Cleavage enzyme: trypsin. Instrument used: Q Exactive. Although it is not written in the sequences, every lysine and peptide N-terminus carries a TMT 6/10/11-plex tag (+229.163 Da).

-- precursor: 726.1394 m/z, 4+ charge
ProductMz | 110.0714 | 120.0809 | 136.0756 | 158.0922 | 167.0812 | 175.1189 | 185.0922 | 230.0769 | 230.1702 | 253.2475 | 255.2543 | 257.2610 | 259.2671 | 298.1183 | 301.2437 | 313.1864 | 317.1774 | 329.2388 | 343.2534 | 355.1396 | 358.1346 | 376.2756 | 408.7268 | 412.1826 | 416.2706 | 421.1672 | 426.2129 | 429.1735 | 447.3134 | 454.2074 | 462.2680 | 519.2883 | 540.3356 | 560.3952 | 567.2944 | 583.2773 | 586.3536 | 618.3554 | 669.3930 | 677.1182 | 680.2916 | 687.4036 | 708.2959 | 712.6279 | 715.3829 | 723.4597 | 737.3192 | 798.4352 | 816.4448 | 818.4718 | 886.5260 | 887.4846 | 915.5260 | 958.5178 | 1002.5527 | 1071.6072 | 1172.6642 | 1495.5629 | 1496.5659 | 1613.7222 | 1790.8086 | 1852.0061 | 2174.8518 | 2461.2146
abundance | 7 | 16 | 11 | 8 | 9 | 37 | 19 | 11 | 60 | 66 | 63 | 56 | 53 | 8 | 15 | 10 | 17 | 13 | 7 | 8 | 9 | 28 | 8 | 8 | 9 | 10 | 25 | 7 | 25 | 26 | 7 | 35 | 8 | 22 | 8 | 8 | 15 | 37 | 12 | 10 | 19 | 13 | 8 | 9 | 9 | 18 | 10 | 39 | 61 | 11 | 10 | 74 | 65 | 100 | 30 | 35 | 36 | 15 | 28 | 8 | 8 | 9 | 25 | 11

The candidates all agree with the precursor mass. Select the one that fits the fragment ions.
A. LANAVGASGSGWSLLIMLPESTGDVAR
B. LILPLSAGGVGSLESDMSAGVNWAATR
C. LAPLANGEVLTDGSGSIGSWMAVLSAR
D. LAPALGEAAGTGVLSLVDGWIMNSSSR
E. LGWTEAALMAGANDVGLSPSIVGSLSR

LGWTEAALMAGANDVGLSPSIVGSLSR, candidate E. Matches among the b and y ions: 2 for A, 2 for B, 2 for C, 2 for D and 15 for E.

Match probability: 0.99
Fragment ions: y1-17 at 158.0922 | int(SP-18) at 167.0812 | y1 at 175.1189 | int(SP) at 185.0922 | int(ND) at 230.0769 | whole tag at 230.1702 | b1 at 343.2534 | int(GAND) at 358.1346 | y4 at 462.2680 | y5 at 519.2883 | b3 at 586.3536 | y6 at 618.3554 | b4-18 at 669.3930 | b4 at 687.4036 | b5-18 at 798.4352 | b5 at 816.4448 | y8 at 818.4718 | b6 at 887.4846 | y9 at 915.5260 | b7 at 958.5178 | y10 at 1002.5527 | b8 at 1071.6072 | y12 at 1172.6642